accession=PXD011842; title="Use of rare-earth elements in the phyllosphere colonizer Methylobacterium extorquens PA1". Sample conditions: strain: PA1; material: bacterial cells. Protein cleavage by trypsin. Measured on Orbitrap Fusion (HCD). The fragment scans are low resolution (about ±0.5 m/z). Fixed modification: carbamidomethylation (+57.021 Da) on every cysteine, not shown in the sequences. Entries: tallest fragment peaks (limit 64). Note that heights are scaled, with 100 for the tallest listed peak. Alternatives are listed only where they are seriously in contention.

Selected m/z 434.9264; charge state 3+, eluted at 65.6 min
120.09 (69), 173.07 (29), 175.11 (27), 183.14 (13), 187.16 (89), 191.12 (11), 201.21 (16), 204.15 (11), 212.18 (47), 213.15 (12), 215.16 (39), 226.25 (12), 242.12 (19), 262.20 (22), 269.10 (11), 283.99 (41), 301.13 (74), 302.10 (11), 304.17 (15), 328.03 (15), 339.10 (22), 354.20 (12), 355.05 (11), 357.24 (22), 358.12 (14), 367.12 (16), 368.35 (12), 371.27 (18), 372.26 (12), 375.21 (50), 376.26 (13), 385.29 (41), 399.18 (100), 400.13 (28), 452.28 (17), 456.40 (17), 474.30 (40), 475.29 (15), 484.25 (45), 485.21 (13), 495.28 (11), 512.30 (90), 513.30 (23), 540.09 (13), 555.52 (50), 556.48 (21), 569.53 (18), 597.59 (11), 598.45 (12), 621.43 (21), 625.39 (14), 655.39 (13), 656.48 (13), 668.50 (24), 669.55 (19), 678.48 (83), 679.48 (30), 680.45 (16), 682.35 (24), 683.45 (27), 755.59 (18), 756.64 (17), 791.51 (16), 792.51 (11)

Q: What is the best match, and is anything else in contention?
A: RGNALLGFVLSR (confidence 0.99)

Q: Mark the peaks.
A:
- y(1) +R, 175.11
- y(2) +S, 262.20
- y(3) +L, 375.21
- y(4) +V, 474.30
- y(5) +F, 621.43
- y(6) +G, 678.48
- y(7) +L, 791.51
- b(4), 399.18
- b(5) +L, 512.30
- b(6) +L, 625.39
- b(7) +G, 682.35
- y(3)-H2O, 357.24
- b(5)-NH3, 495.28
- imm F, 120.09
- y(3)+i, 376.26
- b(4)+i, 400.13
- y(4)+i, 475.29
- b(5)+i, 513.30
- y(6)+i, 679.48